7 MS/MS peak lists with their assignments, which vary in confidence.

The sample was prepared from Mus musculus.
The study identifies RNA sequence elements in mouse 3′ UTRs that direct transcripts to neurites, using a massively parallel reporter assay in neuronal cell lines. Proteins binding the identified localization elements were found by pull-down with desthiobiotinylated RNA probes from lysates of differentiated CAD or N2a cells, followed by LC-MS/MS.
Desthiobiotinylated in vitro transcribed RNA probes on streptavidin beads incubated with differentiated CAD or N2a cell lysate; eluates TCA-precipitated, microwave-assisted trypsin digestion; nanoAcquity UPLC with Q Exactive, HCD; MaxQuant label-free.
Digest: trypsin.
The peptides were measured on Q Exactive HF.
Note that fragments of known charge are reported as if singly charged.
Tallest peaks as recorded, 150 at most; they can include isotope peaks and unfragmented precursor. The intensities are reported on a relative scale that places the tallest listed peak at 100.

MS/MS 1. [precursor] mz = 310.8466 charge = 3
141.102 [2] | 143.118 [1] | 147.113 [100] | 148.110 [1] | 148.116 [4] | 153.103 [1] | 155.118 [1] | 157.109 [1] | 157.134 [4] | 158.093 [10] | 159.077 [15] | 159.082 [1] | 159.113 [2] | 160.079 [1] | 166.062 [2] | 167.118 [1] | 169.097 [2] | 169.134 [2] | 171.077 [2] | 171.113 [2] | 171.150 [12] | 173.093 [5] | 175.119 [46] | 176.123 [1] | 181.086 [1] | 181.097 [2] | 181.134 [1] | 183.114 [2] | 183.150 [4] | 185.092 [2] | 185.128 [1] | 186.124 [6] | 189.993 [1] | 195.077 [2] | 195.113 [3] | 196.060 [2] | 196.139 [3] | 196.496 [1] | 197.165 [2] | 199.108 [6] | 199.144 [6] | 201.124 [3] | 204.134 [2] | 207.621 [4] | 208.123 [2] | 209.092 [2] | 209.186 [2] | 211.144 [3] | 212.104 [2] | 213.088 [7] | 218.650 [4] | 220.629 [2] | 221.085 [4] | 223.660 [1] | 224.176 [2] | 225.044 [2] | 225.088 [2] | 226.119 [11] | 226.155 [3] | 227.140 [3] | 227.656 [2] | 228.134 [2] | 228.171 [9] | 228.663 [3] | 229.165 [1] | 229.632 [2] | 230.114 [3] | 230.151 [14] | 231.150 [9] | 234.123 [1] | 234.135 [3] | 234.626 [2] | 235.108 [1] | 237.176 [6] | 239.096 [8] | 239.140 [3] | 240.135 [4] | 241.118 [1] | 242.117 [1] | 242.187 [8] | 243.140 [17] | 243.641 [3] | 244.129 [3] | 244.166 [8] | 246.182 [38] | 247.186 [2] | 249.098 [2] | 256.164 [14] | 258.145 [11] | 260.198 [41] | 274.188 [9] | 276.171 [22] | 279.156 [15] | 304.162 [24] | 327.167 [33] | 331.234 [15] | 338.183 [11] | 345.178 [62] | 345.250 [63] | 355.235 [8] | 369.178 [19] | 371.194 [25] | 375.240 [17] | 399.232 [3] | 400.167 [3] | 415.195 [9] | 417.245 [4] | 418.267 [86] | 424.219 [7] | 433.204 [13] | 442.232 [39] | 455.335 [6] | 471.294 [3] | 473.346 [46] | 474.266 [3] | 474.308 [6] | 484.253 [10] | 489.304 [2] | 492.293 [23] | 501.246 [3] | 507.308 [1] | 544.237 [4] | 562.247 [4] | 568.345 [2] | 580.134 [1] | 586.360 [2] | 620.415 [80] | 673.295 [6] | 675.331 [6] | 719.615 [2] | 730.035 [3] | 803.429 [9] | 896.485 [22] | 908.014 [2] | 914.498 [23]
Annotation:
147.11 → y1
260.20 → y2
331.23 → y3
418.27 → y4
489.30 → y5
586.36 → y6
230.15 → b2
345.18 → b3
173.09 → b3(2+)
442.23 → b4
242.19 → y2-H2O
201.12 → y4-NH3(2+)
471.29 → y5-H2O
568.35 → y6-H2O
327.17 → b3-H2O
424.22 → b4-H2O
212.10 → internal ASA-H2O
230.11 → internal ASA
148.12 → y1 iso1
Ranked matches:
  TKDPASALK	confident, 99%
Elemental formula: C40H71N11O14
Error: -0.2 ppm
Bond coverage: 7 of 8
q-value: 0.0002
Order taken from the database: T1-K2

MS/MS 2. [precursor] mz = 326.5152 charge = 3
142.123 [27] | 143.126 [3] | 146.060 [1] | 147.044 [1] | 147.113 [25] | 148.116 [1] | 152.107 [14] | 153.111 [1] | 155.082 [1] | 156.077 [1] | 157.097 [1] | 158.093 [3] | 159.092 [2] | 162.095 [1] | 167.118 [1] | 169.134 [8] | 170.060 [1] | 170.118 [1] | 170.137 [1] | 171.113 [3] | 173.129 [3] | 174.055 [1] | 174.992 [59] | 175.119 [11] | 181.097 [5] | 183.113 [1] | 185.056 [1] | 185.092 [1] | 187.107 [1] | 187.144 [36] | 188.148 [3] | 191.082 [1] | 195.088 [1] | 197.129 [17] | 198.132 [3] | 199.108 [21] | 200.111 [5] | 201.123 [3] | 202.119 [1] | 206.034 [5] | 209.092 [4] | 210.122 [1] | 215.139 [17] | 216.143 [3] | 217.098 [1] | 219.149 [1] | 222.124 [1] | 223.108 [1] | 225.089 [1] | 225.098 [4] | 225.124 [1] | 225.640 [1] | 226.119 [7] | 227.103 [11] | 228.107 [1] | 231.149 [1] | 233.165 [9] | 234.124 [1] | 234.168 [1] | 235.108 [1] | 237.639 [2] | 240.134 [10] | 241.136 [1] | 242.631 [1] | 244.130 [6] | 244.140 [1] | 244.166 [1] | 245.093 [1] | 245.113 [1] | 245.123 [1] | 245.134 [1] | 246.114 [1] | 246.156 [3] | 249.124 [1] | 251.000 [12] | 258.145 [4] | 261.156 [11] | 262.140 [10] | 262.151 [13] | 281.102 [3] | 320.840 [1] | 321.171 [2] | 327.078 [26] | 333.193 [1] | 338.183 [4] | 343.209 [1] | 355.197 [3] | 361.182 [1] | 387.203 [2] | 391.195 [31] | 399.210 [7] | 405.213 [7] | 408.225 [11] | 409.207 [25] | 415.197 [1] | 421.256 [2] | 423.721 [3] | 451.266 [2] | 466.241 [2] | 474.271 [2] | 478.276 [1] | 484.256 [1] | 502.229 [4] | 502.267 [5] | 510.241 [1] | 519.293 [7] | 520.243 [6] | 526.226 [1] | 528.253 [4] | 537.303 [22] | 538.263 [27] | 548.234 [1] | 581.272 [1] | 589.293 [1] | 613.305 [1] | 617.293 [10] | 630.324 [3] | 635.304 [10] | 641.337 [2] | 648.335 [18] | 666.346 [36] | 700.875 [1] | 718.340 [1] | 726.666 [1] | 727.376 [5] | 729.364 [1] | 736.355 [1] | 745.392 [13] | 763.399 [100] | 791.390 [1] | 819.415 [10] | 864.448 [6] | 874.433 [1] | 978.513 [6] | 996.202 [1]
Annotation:
147.11 → y1
262.14 → y2
409.21 → y3
537.30 → y4
666.35 → y5
763.40 → y6
864.45 → y7
215.14 → b2
244.13 → y2-H2O
245.11 → y2-NH3
391.20 → y3-H2O
519.29 → y4-H2O
648.34 → y5-H2O
745.39 → y6-H2O
423.72 → y7-H2O(2+)
197.13 → b2-H2O
187.14 → a2
320.84 → precursor-NH3(3+)
171.11 → internal TP-CO
181.10 → internal TP-H2O
199.11 → internal TP
209.09 → internal PE-H2O
227.10 → internal PE
240.13 → internal EK-H2O
258.15 → internal EK
355.20 → internal PEK
387.20 → internal EKF-H2O
405.21 → internal EKF
502.27 → internal PEKF
520.24 → internal EKFD
617.29 → internal PEKFD
148.12 → y1 iso1
188.15 → a2 iso1
198.13 → b2-H2O iso1
200.11 → internal TP iso1
216.14 → b2 iso1
228.11 → internal PE iso1
241.14 → internal EK-H2O iso1
Ranked matches:
  LTPEKFDK	confident, 99%
Elemental formula: C45H72N10O14
Error: +0.8 ppm
Bond coverage: 7 of 7
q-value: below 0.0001
Order taken from the database: none

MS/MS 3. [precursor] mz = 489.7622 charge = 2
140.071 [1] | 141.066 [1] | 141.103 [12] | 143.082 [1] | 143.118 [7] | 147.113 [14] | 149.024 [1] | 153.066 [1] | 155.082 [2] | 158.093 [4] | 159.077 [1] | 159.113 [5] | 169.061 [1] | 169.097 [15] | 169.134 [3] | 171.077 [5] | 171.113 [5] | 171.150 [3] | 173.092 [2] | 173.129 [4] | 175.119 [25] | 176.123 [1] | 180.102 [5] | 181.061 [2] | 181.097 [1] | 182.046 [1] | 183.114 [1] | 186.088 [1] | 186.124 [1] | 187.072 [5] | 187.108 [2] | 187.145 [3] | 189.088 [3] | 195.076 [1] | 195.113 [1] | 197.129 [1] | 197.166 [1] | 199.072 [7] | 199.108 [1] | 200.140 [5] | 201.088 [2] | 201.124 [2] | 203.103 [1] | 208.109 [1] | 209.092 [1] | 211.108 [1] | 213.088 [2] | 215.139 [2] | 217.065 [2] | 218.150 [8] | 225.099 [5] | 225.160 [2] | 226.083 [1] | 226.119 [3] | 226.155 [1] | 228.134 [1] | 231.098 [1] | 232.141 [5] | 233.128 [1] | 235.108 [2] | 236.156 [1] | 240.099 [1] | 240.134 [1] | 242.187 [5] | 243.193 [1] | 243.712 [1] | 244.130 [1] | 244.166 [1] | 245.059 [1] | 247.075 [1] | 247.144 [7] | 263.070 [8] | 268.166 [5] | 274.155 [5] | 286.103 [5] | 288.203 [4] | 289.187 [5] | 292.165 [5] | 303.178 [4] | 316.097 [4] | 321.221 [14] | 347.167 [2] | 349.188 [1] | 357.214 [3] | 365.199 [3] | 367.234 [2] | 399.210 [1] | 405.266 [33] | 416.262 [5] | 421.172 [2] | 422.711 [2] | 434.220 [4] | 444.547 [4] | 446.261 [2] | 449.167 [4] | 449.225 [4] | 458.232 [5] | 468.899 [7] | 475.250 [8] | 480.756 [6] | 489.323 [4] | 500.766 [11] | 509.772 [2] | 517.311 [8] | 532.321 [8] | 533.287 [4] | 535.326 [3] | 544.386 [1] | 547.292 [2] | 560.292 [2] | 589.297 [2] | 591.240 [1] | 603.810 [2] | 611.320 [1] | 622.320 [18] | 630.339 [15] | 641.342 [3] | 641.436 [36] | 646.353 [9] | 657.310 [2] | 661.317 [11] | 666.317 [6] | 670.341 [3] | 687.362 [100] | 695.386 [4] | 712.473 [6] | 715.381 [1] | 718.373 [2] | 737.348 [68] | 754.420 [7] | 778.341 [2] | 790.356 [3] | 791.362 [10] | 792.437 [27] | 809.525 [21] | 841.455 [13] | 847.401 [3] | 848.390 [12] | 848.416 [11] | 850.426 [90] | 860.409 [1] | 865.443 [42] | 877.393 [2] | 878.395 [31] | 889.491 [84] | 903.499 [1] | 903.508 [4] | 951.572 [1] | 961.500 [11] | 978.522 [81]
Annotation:
175.12 → y1
303.18 → y2
434.22 → y3
533.29 → y4
630.34 → y5
687.36 → y6
850.43 → y7
292.17 → b2
349.19 → b3
158.09 → y1-NH3
670.34 → y6-NH3
274.16 → b2-H2O
480.76 → precursor-H2O(2+)
978.52 → precursor
176.12 → y1 iso1
Ranked matches:
  KYGPVMQR	confident, 99%
Elemental formula: C43H71N13O11S
Error: -1.9 ppm
Bond coverage: 7 of 7
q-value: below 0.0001
Order taken from the database: none

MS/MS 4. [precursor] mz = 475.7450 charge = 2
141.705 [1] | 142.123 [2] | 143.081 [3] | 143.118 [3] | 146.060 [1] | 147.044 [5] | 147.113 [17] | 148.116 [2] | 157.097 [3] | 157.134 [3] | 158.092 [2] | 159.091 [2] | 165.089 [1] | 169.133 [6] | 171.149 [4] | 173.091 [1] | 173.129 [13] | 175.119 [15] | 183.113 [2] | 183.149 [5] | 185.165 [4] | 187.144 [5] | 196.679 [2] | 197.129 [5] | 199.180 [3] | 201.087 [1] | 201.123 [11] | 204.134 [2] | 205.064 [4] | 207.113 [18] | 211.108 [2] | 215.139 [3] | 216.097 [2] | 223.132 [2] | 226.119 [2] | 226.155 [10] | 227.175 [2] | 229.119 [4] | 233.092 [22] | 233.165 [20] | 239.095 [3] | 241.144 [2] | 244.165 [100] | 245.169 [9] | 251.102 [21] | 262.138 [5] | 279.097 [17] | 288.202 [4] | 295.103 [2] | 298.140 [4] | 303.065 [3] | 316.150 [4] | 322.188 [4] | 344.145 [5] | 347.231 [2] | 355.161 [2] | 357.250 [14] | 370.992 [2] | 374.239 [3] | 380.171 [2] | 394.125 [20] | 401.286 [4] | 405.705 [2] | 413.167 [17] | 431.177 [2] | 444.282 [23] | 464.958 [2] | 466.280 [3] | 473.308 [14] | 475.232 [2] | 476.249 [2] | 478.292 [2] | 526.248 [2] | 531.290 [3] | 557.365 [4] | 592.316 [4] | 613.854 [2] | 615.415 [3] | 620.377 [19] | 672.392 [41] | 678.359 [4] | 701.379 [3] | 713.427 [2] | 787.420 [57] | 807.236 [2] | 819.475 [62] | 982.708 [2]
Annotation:
147.11 → y1
244.17 → y2
357.25 → y3
444.28 → y4
557.37 → y5
672.39 → y6
787.42 → y7
279.10 → b2
394.13 → b3
226.16 → y2-H2O
251.10 → a2
173.13 → internal IS-CO
183.11 → internal IS-H2O
201.12 → internal IS
229.12 → internal DI
298.14 → internal DIS-H2O
316.15 → internal DIS
344.15 → internal DDI
431.18 → internal DDIS
148.12 → y1 iso1
245.17 → y2 iso1
Ranked matches:
  YDDISLPK	confident, 99%
Elemental formula: C43H67N9O15
Error: -0.2 ppm
Bond coverage: 7 of 7
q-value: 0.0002
Order taken from the database: none

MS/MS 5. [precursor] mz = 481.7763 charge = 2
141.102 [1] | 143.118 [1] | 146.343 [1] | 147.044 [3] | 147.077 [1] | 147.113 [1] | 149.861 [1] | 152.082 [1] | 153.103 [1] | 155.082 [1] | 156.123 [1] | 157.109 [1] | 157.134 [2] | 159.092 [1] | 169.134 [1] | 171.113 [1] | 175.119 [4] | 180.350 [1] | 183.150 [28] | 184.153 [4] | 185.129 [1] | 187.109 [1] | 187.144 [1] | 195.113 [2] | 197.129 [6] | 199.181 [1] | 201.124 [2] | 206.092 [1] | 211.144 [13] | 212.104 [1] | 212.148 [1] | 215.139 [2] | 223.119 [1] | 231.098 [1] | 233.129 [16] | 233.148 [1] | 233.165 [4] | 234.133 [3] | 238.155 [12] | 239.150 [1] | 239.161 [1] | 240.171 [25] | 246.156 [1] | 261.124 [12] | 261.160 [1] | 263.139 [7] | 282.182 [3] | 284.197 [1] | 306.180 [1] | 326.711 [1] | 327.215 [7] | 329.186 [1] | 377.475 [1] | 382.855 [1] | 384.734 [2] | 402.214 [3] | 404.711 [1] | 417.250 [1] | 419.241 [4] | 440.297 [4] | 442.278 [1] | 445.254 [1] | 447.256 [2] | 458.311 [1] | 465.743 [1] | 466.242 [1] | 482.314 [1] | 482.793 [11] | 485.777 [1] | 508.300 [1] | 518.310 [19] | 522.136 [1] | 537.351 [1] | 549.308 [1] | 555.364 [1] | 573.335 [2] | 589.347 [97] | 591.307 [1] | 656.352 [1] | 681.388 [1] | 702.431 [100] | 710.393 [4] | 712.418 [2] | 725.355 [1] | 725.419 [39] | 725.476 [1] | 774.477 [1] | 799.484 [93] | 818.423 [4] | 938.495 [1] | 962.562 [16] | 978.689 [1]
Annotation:
147.11 → y1
702.43 → y6
261.12 → b2
201.12 → y2-NH3
197.13 → b2-CH4SO
233.13 → a2
234.13 → a2 iso1
Ranked matches:
  M(+15.99)LEKARAK	possible, 60%

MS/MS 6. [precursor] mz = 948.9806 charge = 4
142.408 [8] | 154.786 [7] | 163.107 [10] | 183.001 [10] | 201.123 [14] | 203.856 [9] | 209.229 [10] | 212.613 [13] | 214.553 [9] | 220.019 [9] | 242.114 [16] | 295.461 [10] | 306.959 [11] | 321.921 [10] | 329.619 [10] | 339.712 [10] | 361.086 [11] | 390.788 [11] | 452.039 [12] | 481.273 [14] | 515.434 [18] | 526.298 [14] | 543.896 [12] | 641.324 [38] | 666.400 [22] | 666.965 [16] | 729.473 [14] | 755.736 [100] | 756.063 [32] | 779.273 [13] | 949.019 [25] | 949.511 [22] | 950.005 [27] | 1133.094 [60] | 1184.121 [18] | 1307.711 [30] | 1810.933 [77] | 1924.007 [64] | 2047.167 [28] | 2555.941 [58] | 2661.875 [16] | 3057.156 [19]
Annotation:
666.40 → y5
1810.93 → y17
1924.01 → y18
526.30 → b5
641.32 → b6
242.11 → internal PGS
Ranked matches:
  GIQNIDPESDPYVTPGSVLGGTTTSPIVDTDHQLLR	possible, 60%

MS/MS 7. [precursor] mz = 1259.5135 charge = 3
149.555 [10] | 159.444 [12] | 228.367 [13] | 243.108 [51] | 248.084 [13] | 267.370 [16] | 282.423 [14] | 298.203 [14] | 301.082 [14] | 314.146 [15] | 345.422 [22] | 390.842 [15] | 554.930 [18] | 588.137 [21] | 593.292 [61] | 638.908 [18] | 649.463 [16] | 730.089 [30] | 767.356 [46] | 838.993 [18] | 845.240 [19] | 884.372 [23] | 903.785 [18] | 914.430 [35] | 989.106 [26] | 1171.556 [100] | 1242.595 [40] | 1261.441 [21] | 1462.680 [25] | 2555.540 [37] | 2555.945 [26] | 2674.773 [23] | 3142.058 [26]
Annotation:
593.29 → y5
767.36 → y7
914.43 → y8
1171.56 → y11
1242.60 → y12
1462.68 → y14
243.11 → b2
314.15 → b3
Ranked matches:
  NQAADDDDEDLNDTNYDEFNGYAGSLFSSGPYEK	possible, 60%